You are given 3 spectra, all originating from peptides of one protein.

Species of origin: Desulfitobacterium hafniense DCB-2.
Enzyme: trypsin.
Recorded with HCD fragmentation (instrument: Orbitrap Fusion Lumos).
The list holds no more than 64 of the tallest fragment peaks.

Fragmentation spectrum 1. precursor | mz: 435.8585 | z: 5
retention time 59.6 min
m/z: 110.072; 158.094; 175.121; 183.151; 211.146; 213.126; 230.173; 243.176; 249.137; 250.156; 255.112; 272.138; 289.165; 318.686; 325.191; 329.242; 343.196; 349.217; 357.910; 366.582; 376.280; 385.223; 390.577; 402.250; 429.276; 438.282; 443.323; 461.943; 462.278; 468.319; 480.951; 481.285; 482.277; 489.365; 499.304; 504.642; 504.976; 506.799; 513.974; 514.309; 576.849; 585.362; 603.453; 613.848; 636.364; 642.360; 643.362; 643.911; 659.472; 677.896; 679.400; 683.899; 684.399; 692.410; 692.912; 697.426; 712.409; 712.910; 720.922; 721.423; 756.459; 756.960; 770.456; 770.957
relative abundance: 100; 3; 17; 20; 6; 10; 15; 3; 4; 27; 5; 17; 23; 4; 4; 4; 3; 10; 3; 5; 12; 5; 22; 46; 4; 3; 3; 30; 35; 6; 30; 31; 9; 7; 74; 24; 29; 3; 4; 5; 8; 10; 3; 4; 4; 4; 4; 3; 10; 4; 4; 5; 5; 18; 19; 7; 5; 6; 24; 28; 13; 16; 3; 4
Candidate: [TMT6plex]-VRPDK[TMT6plex]DVDGVHPINR
Assignment confidence: 99%
Next best: -
Peak identities:
110.07 → imm. H
499.30 → y(4)
402.25 → y(3)
462.28 → b(8)^3 iso1
481.29 → b(9)^3 iso1
461.94 → b(8)^3
480.95 → b(9)^3
721.42 → b(9)^2 iso1
250.16 → y(4)^2
720.92 → b(9)^2
289.17 → y(2)
390.58 → b(6)^3
183.15 → internal-PI-CO
692.91 → b(8)^2 iso1
692.41 → b(8)^2
175.12 → y(1)
272.14 → y(2)-NH3
230.17 → tag ion
349.22 → b(4)^2
585.36 → b(6)^2
482.28 → y(4)-NH3
576.85 → b(6)-NH3^2
697.43 → b(4)
468.32 → b(2)-NH3
211.15 → internal-PI
712.91 → b(9)-NH3^2 iso1
514.31 → b(10)^3 iso1
684.40 → b(8)-NH3^2 iso1
683.90 → b(8)-NH3^2
712.41 → b(9)-NH3^2
385.22 → y(3)-NH3
636.36 → y(5)
770.96 → b(10)^2 iso1
513.97 → b(10)^3
329.24 → b(1)
318.69 → y(5)^2
325.19 → internal-PIN
158.09 → y(1)-NH3
243.18 → b(2)^2
770.46 → b(10)^2

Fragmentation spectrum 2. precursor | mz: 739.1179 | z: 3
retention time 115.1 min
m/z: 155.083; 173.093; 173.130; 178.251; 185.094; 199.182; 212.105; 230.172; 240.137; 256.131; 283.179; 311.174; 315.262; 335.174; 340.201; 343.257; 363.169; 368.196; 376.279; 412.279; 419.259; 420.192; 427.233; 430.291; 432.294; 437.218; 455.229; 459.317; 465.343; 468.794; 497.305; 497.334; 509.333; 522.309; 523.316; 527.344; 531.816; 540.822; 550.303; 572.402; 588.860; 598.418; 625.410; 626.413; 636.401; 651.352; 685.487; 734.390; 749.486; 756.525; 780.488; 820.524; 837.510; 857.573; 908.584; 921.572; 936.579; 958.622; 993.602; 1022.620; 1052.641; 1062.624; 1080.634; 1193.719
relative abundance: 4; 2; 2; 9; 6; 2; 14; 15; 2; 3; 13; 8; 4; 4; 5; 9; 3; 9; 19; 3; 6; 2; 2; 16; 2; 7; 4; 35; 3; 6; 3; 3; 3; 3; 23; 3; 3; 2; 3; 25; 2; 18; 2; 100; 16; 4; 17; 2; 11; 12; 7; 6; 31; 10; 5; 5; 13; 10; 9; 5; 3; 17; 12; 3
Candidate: [TMT6plex]-ISPVPGGVGSLTTALIM[Oxidation]K[TMT6plex]
Assignment confidence: 99%
Next best: -
Peak identities:
626.41 → b(4)
459.32 → y(2)-CH4SO
837.51 → b(7)
572.40 → y(3)-CH4SO
523.32 → y(2)
376.28 → y(1)
598.42 → a(4)
1062.62 → b(10)-H2O
685.49 → y(4)-CH4SO
430.29 → b(2)
636.40 → y(3)
230.17 → tag ion
212.11 → internal-PGG
936.58 → b(8)
1080.63 → b(10)
756.53 → y(5)-CH4SO
749.49 → y(4)
958.62 → y(7)-CH4SO
857.57 → y(6)-CH4SO
343.26 → b(1)
993.60 → b(9)
368.20 → internal-PGGVG
311.17 → internal-VPGG
780.49 → b(6)
185.09 → internal-SP
820.52 → y(5)
921.57 → y(6)
908.58 → a(8)
1022.62 → y(7)
315.26 → a(1)
455.23 → internal-PGGVGS
155.08 → internal-PG
1052.64 → a(10)
509.33 → b(3)-H2O
1193.72 → b(11)
527.34 → b(3)
412.28 → b(2)-H2O
173.09 → internal-TA

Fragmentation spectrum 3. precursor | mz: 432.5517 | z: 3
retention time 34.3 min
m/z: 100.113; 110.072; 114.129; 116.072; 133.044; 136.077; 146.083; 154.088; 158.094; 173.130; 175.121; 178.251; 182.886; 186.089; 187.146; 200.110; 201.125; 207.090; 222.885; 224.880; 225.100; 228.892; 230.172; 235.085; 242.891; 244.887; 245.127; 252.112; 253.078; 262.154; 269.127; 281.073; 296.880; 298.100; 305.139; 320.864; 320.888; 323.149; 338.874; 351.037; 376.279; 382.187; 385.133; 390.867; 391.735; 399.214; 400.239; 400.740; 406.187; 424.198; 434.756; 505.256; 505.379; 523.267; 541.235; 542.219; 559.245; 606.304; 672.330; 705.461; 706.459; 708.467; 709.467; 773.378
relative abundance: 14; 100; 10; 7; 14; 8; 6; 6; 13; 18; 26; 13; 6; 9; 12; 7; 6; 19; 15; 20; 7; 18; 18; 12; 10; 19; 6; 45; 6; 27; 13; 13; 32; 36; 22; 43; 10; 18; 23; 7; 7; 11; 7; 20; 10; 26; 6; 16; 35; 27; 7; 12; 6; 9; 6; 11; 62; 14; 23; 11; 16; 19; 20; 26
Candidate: HNATVTIC[Carbamidomethyl]HSR
Assignment confidence: 99%
Next best: -
Peak identities:
110.07 → imm. H
559.25 → y(4)
252.11 → b(2)
298.10 → internal-C[Carbamidomethyl]H
406.19 → b(4)-H2O
424.20 → b(4)
262.15 → y(2)
175.12 → y(1)
773.38 → y(6)
399.21 → y(3)
672.33 → y(5)
305.14 → b(3)-H2O
207.09 → internal-HS-H2O
323.15 → b(3)
173.13 → internal-TV-CO
133.04 → imm. C(cam)
606.30 → b(6)-H2O
158.09 → y(1)-NH3
505.26 → b(5)-H2O
235.09 → b(2)-NH3
542.22 → y(4)-NH3
382.19 → y(3)-NH3
523.27 → b(5)
186.09 → internal-NA
200.11 → y(3)^2
225.10 → internal-HS
385.13 → internal-C[Carbamidomethyl]HS
541.24 → y(4)-H2O
201.13 → internal-TV
245.13 → y(2)-NH3

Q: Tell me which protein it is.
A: Bifunctional protein FolD 2 (folD2, Q24UZ7).

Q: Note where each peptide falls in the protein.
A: VRPDKDVDGVHPINR (112-126), HNATVTICHSR (180-190), ISPVPGGVGSLTTALIMK (253-270).

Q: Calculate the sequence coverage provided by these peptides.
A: That is 44 of 284 residues, so 15%.